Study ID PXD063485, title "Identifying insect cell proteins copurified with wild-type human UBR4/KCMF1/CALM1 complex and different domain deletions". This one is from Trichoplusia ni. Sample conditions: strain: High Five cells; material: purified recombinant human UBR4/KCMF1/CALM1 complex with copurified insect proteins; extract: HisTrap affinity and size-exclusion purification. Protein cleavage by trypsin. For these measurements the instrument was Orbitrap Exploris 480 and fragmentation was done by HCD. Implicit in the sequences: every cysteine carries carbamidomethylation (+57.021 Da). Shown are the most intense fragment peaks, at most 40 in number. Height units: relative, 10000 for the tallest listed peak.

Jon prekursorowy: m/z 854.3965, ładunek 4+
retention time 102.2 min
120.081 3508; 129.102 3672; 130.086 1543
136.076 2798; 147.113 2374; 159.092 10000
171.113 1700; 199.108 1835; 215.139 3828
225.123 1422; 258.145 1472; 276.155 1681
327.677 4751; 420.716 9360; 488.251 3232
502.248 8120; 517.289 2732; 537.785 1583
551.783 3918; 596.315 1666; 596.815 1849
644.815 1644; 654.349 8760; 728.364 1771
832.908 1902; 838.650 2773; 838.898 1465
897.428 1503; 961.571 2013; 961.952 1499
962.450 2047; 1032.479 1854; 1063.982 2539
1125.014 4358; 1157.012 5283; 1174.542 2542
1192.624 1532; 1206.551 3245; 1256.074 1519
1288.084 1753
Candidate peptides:
* [Carbamyl]-RAFVHWYVGEGM[Oxidation]EEGEFSEAREDLAALEK - very weak, 35%
* something else - moderate, 65%
Measured neutral mass: 3413.557 Da
Explained peaks: imm(F) at 120.081 | y1-H2O at 129.102 | y1-NH3 at 130.086 | imm(Y) at 136.076 | y1 at 147.113 | imm(W) at 159.092 | y2-H2O at 258.145 | y2 at 276.155 | b5++ at 327.677 | b6++ at 420.716 | b7++ at 502.248 | b4 at 517.289 | b8++ at 551.783 | b10++ at 644.815 | b5 at 654.349 | y15++ at 832.908 | y16++ at 897.428 | y17++ at 961.952 | y17++ M+1 at 962.450 | y19++ at 1063.982 | y21-CH4SO++ at 1125.014 | y21++ at 1157.012 | y22-CH4SO++ at 1174.542 | y22++ at 1206.551 | y23-CH4SO++ at 1256.074 | y23++ at 1288.084